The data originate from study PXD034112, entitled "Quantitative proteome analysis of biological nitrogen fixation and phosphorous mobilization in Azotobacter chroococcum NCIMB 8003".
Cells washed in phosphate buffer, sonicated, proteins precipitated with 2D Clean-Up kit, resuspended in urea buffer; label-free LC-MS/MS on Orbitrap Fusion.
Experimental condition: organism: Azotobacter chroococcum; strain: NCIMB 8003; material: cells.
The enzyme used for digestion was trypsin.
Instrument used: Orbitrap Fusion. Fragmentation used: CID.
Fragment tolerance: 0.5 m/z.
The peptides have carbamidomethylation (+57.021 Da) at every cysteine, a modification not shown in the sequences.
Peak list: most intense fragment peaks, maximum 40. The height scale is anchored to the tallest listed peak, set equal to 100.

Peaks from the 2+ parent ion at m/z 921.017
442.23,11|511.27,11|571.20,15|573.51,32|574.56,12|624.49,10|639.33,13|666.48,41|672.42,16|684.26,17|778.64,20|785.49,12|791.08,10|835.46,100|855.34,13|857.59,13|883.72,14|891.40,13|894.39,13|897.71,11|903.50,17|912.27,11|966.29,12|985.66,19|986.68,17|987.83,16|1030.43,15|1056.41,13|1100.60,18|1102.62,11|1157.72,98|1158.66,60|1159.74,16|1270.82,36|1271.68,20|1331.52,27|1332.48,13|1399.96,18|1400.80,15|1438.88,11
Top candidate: GDLGVEIGDAELVGIQKK
Match confidence: secure
Alternatives: nothing close
Formula: C80H137N21O28; Explained intensity: 69%; Neutral mass: 1840.019 Da
Fragment annotation: b5 442.23, b6 571.20, y5 573.51, y5 isotope 574.56, b7-H2O 666.48, y6 672.42, b7 684.26, y15 2+ 778.64, y7 785.49, y16 2+ 835.46, prec-H2O 2+ 912.27, y9 985.66, b11 1056.41, y10 1100.60, y11 1157.72, y11 isotope 1158.66, y12 1270.82, y12 isotope 1271.68, y13 1399.96, y13 isotope 1400.80, b15 1438.88